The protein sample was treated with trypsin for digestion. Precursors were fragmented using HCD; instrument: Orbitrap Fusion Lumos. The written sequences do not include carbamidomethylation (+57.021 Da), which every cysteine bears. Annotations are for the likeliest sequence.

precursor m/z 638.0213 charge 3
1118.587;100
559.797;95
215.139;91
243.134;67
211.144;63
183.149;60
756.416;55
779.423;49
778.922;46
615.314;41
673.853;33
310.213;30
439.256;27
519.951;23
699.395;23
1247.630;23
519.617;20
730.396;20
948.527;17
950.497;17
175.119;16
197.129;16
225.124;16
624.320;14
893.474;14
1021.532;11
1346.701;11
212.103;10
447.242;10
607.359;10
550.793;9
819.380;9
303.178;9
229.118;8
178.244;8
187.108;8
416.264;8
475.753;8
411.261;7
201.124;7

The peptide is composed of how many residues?
Peptide length = 17 residues.

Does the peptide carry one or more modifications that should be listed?
No modifications to list.

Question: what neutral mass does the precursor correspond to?
A neutral mass of 1911.042 Da follows from (m/z − 1.00728) × 3.

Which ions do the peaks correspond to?
175.119 = y1, 303.178 = y2, 416.264 = y3, 699.395 = y5, 756.416 = y6, 893.474 = y7, 447.242 = y7(2+), 950.497 = y8, 475.753 = y8(2+), 1021.532 = y9, 1118.587 = y10, 559.797 = y10(2+), 1247.630 = y11, 624.320 = y11(2+), 1346.701 = y12, 673.853 = y12(2+), 730.396 = y13(2+), 778.922 = y14(2+), 519.617 = y14(3+), 243.134 = b2, 615.314 = y11-H2O(2+), 225.124 = b2-H2O, 215.139 = a2, 183.149 = internal LP-CO, 201.124 = internal VE-CO, 211.144 = internal LP, 229.118 = internal VE, 310.213 = internal PLV, 439.256 = internal PLVE, 519.951 = y14(3+) 13C, 779.423 = y14(2+) 13C

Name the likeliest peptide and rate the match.
ELLPLVEPAGHGPWLQR (secure)